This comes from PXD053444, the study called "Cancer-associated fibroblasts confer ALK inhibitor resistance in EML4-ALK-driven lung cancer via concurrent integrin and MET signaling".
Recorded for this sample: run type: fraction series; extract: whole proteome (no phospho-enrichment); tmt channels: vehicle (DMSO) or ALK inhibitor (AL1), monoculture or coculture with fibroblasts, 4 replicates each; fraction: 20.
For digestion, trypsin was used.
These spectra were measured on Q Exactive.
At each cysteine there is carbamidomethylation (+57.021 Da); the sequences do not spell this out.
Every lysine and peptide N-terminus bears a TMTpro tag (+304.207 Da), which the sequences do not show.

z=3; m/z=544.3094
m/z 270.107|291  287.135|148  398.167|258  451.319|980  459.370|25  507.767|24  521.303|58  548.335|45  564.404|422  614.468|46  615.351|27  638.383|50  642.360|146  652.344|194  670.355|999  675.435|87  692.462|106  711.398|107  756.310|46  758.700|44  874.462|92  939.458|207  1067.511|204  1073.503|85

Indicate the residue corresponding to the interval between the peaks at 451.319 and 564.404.
The gap comes to 113.085. The residue that fits is leucine or isoleucine (L/I), residue mass 113.084.

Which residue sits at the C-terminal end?
Lysine, written K.

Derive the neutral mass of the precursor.
Applying (m/z − 1.00728) × 3 yields 1629.906 Da.

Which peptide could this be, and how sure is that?
FSMPGDQIK
Conf.: 98%

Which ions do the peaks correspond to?
270.11 -> internal-PGD; 398.17 -> internal-PGDQ; 451.32 -> y_1; 521.30 -> b_2-H2O; 564.40 -> y_2; 642.36 -> a_3; 652.34 -> b_3-H2O; 670.36 -> b_3; 675.44 -> y_3-NH3; 692.46 -> y_3; 939.46 -> b_6; 1067.51 -> b_7

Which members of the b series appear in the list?
b3, b6 and b7.